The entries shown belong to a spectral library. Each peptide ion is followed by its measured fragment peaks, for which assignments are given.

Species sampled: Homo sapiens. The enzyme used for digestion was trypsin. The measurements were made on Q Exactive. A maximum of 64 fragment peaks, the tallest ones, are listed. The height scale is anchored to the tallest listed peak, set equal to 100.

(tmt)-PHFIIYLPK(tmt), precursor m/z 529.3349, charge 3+
110.072 [2%] (immonium H)
119.049 [2%]
120.081 [49%] (immonium F)
136.076 [28%] (immonium Y)
176.160 [2%]
188.160 [1%]
199.180 [2%] (internal II-CO)
227.175 [1%] (internal II)
230.170 [23%] (whole tag)
249.160 [7%] (internal IY-CO)
277.155 [3%] (internal IY)
305.678 [1%]
315.203 [2%]
376.276 [25%] (y1)
386.258 [1%]
436.287 [15%] (a2)
455.318 [1%] (y2-H2O)
463.282 [1%]
464.282 [47%] (b2)
472.326 [2%]
473.328 [100%] (y2)
583.355 [17%] (a3)
586.413 [5%] (y3)
611.350 [84%] (b3)
696.439 [26%] (a4)
724.435 [51%] (b4)
749.476 [4%] (y4)
809.521 [5%] (a5)
837.518 [16%] (b5)
862.553 [1%] (y5)
927.556 [15%]
1000.579 [2%] (b6)
Confidence in the match: 99%

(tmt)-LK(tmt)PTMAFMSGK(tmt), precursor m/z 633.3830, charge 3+
104.053 [5%] (immonium M)
110.071 [8%]
120.081 [10%] (immonium F)
132.141 [3%]
158.131 [5%]
173.150 [6%]
176.160 [4%]
178.247 [34%]
186.153 [5%]
188.160 [4%]
229.167 [5%]
230.170 [100%] (whole tag)
248.181 [12%]
278.182 [4%]
313.244 [6%]
315.260 [12%] (a1)
331.217 [7%]
336.763 [11%]
343.255 [12%] (b1)
360.282 [6%]
365.214 [3%]
376.276 [22%] (y1)
386.262 [4%]
416.308 [4%]
427.795 [3%]
433.299 [12%] (y2)
444.303 [7%]
514.834 [3%]
520.331 [35%] (y3)
529.391 [4%]
545.399 [10%]
550.349 [5%]
557.388 [4%]
589.356 [5%]
615.384 [3%] (b7-H2O++)
616.373 [8%]
645.393 [6%]
651.372 [22%] (y4)
672.518 [3%] (a2)
700.515 [18%] (b2)
758.476 [4%]
778.441 [4%] (y10++)
798.440 [12%] (y5)
869.481 [10%] (y6)
870.619 [11%] (a4)
898.615 [20%] (b4)
945.580 [4%]
1000.517 [4%] (y7)
1001.661 [18%] (a5)
1029.658 [22%] (b5)
1043.506 [3%]
1044.652 [6%]
1046.666 [8%]
1064.647 [3%]
1072.699 [13%] (a6)
1100.694 [25%] (b6)
1110.621 [3%]
1198.623 [11%] (y9)
1201.775 [22%]
1219.766 [8%] (a7)
1247.759 [8%] (b7)
1247.770 [3%]
1401.767 [3%]
1587.901 [5%]
Confidence in the match: 90%

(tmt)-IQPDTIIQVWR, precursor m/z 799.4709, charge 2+
101.071 [5%] (immonium Q)
110.071 [13%]
158.093 [5%] (y1-NH3)
159.092 [11%] (immonium W)
173.150 [5%]
175.119 [22%] (y1)
176.160 [6%]
178.252 [4%]
186.153 [6%]
188.160 [7%]
200.139 [3%]
213.087 [4%]
215.139 [3%]
230.170 [100%] (whole tag)
242.150 [6%]
296.124 [6%] (internal PDT-H2O)
301.208 [3%]
314.135 [12%] (internal PDT)
315.260 [31%] (a1)
327.145 [4%]
342.270 [3%]
343.254 [37%] (b1)
344.172 [11%] (y2-NH3)
360.281 [3%]
361.199 [6%] (y2)
362.206 [15%]
390.201 [27%]
399.224 [5%]
407.157 [5%]
409.208 [5%]
427.219 [9%] (internal PDTI)
433.297 [3%]
443.318 [7%] (a2)
456.339 [5%]
464.270 [5%]
471.313 [22%] (b2)
520.241 [3%]
540.303 [4%] (internal PDTII)
588.303 [8%]
616.296 [36%]
650.351 [6%]
659.338 [12%]
683.392 [12%] (b4)
687.333 [21%]
701.409 [5%] (y5)
750.415 [3%]
766.430 [4%] (b5-H2O)
772.422 [4%]
778.409 [13%]
784.441 [18%] (b5)
869.528 [4%] (a6)
877.477 [6%]
897.524 [14%] (b6)
915.542 [19%] (y7)
1010.610 [6%] (b7)
1031.569 [4%]
1127.620 [9%] (y9)
1128.622 [24%]
1138.671 [3%] (b8)
1256.681 [10%]
1369.764 [6%]
1423.775 [3%]
1440.800 [12%]
1443.810 [16%]
Confidence in the match: 90%

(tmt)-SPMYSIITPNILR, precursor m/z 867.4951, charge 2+
110.072 [7%]
120.081 [3%]
136.076 [3%] (immonium Y)
153.102 [4%]
158.081 [2%]
173.150 [4%]
175.119 [13%] (y1)
175.144 [1%]
176.160 [12%]
184.099 [2%]
186.153 [3%]
188.160 [8%]
201.105 [3%]
212.103 [14%]
229.101 [4%]
229.166 [3%]
230.170 [100%] (whole tag)
248.181 [3%]
274.123 [2%]
283.139 [5%]
289.207 [17%] (a1)
301.244 [29%]
317.202 [19%] (b1)
325.188 [4%] (internal PNI)
329.239 [25%]
358.699 [2%]
376.276 [8%]
392.163 [2%] (internal PMY)
443.170 [4%]
479.201 [2%]
490.317 [10%]
517.303 [2%] (a3)
545.298 [4%] (b3)
556.255 [3%]
574.271 [2%]
583.380 [2%]
595.355 [1%] (y10++)
603.404 [5%]
612.382 [3%] (y5)
680.368 [3%] (a4)
704.456 [6%]
708.359 [3%] (b4)
713.428 [2%] (y6)
743.385 [2%]
771.400 [3%]
795.390 [6%] (b5)
826.516 [4%] (y7)
845.985 [1%]
851.520 [6%]
908.478 [4%] (b6)
940.602 [1%]
1021.556 [2%] (b7)
1026.628 [3%] (y9)
1122.608 [1%] (b8)
1190.689 [5%]
1321.718 [2%]
1374.774 [2%]
1406.767 [6%]
1417.780 [1%] (y12)
1418.794 [13%]
1505.822 [3%]
1559.834 [2%]
1576.854 [7%]
1580.861 [2%]
Confidence in the match: 99%

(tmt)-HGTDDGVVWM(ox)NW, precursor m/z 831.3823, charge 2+
101.063 [3%]
110.072 [11%] (immonium H)
120.081 [4%]
132.081 [9%]
149.059 [3%]
153.053 [3%]
159.092 [100%] (immonium W)
170.060 [7%]
176.160 [8%]
181.061 [3%]
187.087 [4%] (y1-H2O)
188.071 [17%]
188.155 [2%]
198.087 [4%]
205.097 [7%] (y1)
217.064 [12%]
230.170 [26%] (whole tag)
243.077 [3%]
245.059 [4%]
253.097 [31%]
258.160 [5%] (internal VW-CO)
260.102 [4%]
262.085 [17%] (internal M(ox)N)
263.069 [6%]
270.124 [6%]
273.135 [3%]
284.103 [4%]
285.086 [10%]
286.153 [6%] (internal VW)
301.129 [2%] (y2-H2O)
302.113 [18%] (y2-NH3)
319.139 [9%] (y2)
334.122 [13%] (internal WM(ox))
339.236 [8%] (a1)
367.140 [4%]
367.229 [21%] (b1)
376.276 [2%]
384.169 [4%]
385.150 [8%]
424.250 [3%] (b2)
431.137 [5%]
433.221 [5%]
448.165 [4%] (y3-H2O)
449.149 [12%] (y3-NH3)
466.176 [5%] (y3)
525.298 [5%] (b3)
542.326 [3%]
554.197 [3%]
558.343 [4%]
592.232 [4%]
705.413 [3%]
755.351 [35%] (b5)
784.376 [2%] (a6)
812.373 [81%] (b6)
865.441 [5%]
883.447 [62%] (a7)
910.454 [4%]
911.442 [75%] (b7)
966.526 [3%]
982.514 [11%] (a8)
1010.510 [41%] (b8)
1168.592 [3%] (a9)
1196.591 [7%] (b9)
1279.639 [23%]
Confidence in the match: 99%

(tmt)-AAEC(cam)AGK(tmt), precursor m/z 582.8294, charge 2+
103.934 [3%]
110.071 [7%]
138.561 [4%]
148.493 [4%]
162.418 [4%]
166.908 [4%]
173.150 [7%]
176.160 [5%]
178.250 [38%]
184.324 [4%]
188.159 [5%]
194.666 [4%]
230.170 [100%] (whole tag)
245.181 [5%]
246.556 [5%]
273.212 [18%] (a1)
301.206 [20%] (b1)
345.069 [6%]
372.245 [13%] (b2)
376.276 [19%] (y1)
433.296 [14%] (y2)
501.287 [18%] (b3)
504.334 [13%] (y3)
633.323 [9%] (a4)
661.317 [13%] (b4)
664.364 [15%] (y4)
672.615 [6%]
694.374 [9%]
732.356 [8%] (b5)
774.441 [5%]
775.296 [6%]
789.372 [7%] (b6)
793.409 [10%] (y5)
807.387 [10%]
864.445 [13%] (y6)
879.972 [5%]
935.482 [15%]
1006.517 [14%]
1007.519 [41%]
1009.530 [50%]
Confidence in the match: 90%